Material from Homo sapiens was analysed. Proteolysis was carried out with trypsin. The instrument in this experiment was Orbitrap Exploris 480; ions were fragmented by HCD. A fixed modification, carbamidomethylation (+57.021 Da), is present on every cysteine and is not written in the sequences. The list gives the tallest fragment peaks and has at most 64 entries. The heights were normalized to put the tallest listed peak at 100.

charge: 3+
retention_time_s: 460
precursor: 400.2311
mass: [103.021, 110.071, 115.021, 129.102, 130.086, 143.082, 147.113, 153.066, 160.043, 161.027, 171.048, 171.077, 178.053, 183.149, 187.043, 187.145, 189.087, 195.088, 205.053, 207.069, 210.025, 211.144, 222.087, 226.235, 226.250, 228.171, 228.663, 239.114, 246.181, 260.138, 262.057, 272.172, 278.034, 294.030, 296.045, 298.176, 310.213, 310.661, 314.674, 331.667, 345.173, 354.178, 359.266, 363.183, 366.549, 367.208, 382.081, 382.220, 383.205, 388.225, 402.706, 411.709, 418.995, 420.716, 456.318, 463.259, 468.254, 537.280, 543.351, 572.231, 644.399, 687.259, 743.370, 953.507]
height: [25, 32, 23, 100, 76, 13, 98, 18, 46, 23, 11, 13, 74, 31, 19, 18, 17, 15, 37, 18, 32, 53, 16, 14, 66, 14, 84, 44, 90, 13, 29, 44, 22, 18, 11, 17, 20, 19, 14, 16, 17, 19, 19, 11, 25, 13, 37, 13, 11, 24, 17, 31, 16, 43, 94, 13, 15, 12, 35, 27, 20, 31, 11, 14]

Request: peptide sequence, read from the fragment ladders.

Given a precursor m/z of 400.2311 and a charge of 3+, the neutral mass equals 1197.671 Da.

y ions read from the C-terminal end; the starting point is water plus a proton (19.018):
y1 147.113: +128.095 = K
y2 246.181: +99.068 = V
y3 359.266: +113.085 = L/I
y4 456.318: +97.052 = P
y5 543.351: +87.033 = S
y6 644.399: +101.048 = T
Last y ion to whole peptide (MH+): 554.28 = a stretch of undetermined residues

With a proton (1.007) as the starting point, the b ladder from the N-terminus reads:
b2 239.114: +238.107 = a mass that would fit H + T
b3 367.208: +128.094 = K
b4 468.254: +101.046 = T
b(n) 743.370: +275.116 = a mass that would fit F + Q, or K + M(+15.99)
b(n) 953.507: +210.137 = a mass that would fit L/I + P
Remaining mass between the last b ion and MH+ - H2O: 227.16 = a mass that would fit K + V

b 468.254 plus y 644.399 differs from the neutral mass plus two protons by 87.03 = S

Together the steps give [238.107]KTSTSPLVK, with each open stretch written as its mass. Leu and Ile weigh the same, so both are written L.

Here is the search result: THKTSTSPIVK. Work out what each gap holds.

238.107 Da is TH, whose residues add up to 238.107.
Its calculated mass is 1197.672 Da, and the precursor gives 1197.671.

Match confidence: 0.99
Peaks accounted for: {"147.113": "y1", "246.181": "y2", "359.266": "y3", "456.318": "y4", "228.663": "y4^2+", "543.351": "y5", "644.399": "y6", "366.549": "y10^3+", "239.114": "b2", "367.208": "b3", "468.254": "b4", "743.370": "b7", "420.716": "b8^2+", "953.507": "b9", "129.102": "y1-H2O", "130.086": "y1-NH3", "228.171": "y2-H2O", "537.280": "b5-H2O", "363.183": "b7-H2O^2+", "411.709": "b8-H2O^2+", "298.176": "int. SPI", "310.213": "int. PIV", "110.071": "immonium H"}